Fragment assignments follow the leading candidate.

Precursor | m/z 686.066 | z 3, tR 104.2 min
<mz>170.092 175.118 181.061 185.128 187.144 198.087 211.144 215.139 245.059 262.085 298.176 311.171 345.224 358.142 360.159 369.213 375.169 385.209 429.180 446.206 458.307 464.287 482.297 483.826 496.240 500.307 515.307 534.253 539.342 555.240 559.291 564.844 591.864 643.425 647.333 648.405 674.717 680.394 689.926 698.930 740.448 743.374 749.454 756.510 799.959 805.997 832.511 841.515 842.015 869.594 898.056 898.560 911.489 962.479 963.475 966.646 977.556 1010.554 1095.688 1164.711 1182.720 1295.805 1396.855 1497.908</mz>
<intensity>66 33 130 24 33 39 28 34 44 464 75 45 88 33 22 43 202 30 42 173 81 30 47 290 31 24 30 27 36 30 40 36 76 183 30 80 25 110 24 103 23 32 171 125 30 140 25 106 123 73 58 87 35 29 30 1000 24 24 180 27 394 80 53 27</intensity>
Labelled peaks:
175.118	y1
185.128	int. LA
187.144	int. LT-CO
198.087	b2-CH4SO
211.144	int. PL
215.139	int. LT
245.059	b2-NH3
262.085	b2
311.171	b3-CH4SO
345.224	y3
358.142	b3-NH3
375.169	b3
429.180	b4-NH3
446.206	b4
458.307	y4
483.826	y8 2+
539.342	y9-H2O 2+
559.291	b5
591.864	y10 2+
643.425	y5
648.405	y11 2+
680.394	parent-NH3 3+
689.926	y12-H2O 2+
698.930	y12 2+
740.448	y13-H2O 2+
743.374	b7-H2O
749.454	y13 2+
756.510	y6
805.997	y14 2+
832.511	y15-H2O 2+
841.515	y15 2+
842.015	y15 2+ 13C
869.594	y7
898.056	y16 2+
898.560	y16 2+ 13C
966.646	y8
1095.688	y9
1164.711	y10-H2O
1182.720	y10
1295.805	y11
1396.855	y12
1497.908	y13
Peptide matches:
  NM[Oxidation]LALTTLSEPLIK[Carbamidomethyl]IGIR [high, 90%]
Mods: oxidation on M2 and carbamidomethylation on K14; Molecular formula: C91H162N24O27S; Matched intensity: 86%; Protein match: Condensin complex subunit 3 (YCG1, Q06680); Organism: Saccharomyces cerevisiae; Precursor neutral mass: 2055.176 Da

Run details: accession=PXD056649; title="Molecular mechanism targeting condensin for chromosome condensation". The sample was obtained from Saccharomyces cerevisiae. Sample conditions: material: recombinant Sgo1 (350-590) with Ycg1 (6-932, delta 499-555)-Brn1 (384-529); treatment: BS3 crosslinking; extract: gel band, trypsin digest. Protease for the digest: trypsin. Instrument for these spectra: Orbitrap Fusion Lumos.